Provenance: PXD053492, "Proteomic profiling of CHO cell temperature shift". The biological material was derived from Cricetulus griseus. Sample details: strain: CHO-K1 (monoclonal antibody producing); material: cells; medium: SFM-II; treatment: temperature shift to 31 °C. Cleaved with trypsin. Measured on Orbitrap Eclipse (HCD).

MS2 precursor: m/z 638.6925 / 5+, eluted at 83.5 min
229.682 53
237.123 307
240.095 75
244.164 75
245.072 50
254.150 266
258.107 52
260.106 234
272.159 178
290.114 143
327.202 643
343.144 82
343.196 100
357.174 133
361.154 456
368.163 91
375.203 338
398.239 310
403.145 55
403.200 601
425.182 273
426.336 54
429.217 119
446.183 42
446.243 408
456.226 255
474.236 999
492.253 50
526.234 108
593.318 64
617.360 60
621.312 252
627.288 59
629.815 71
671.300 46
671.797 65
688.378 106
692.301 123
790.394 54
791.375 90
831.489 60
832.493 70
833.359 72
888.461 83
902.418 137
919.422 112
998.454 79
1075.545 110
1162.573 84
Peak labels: 375.203 [y3 +AER], 627.288 [y5 +DH], 998.454 [y8 +EEI], 671.300 [y11^2 +EDV], 258.107 [b3 +EAG], 240.095 [b3-H2O], 791.375 [b8-H2O], 671.797 [y11^2 isotope]
Rank 1: EAGHGTQKEEIPEEELAEDVEEIDHAER 0.45